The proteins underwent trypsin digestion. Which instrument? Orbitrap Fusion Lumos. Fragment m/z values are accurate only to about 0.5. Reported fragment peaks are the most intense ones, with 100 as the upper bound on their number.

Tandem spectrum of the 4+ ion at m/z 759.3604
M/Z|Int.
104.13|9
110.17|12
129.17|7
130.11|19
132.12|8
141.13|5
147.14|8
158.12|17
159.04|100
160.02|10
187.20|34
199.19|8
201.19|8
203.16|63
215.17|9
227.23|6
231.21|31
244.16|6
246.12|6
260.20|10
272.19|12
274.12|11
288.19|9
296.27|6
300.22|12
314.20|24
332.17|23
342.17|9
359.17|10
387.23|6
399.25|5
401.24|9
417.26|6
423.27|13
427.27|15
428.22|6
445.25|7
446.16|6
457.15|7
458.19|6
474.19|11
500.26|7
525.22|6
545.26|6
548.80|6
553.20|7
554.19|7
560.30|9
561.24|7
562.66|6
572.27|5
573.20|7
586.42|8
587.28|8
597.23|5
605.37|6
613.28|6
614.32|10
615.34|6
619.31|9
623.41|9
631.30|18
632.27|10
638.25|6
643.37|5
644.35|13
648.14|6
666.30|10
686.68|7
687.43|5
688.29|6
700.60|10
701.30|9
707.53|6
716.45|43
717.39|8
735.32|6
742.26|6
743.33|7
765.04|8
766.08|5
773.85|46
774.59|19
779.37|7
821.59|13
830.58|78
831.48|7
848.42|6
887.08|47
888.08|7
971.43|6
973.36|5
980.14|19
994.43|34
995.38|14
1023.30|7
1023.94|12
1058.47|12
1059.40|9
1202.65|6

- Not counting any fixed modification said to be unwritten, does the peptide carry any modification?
  No, there is none to report.

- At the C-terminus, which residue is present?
  Lysine (K).

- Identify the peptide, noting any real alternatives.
  MVTLWGDDASWLLDGENHPHEAHYLK, probability 99%

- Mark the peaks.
  imm. M at 104.13, imm. H at 110.17, y1-NH3 at 130.11, y1 at 147.14, imm. W at 159.04, a2 at 203.16, b2 at 231.21, y2 at 260.20, b3-H2O at 314.20, b3 at 332.17, a4 at 417.26, y3 at 423.27, b4-H2O at 427.27, b4-H2O isotope at 428.22, b4 at 445.25, y4 at 560.30, y5-NH3 or b5-NH3 at 614.32, y10 2+ at 623.41, y5 or b5 at 631.30, y12 2+ at 716.45, y6-NH3 at 743.33, y13 2+ at 773.85, y14 2+ at 830.58, y15 2+ at 887.08, y16 2+ at 980.14, y8 at 994.43, y8 isotope at 995.38, y17 2+ at 1023.94, b10-H2O at 1058.47, b10-H2O isotope at 1059.40

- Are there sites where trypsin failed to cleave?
  None were missed.

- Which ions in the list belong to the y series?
  y1, y2, y3, y4, y8, y10, y12, y13, y14, y15, y16 and y17.

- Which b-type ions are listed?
  b2, b3 and b4.

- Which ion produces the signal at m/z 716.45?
  m/z 716.45: y12 2+, the last 12 residues (GENHPHEAHYLK), charge 2+.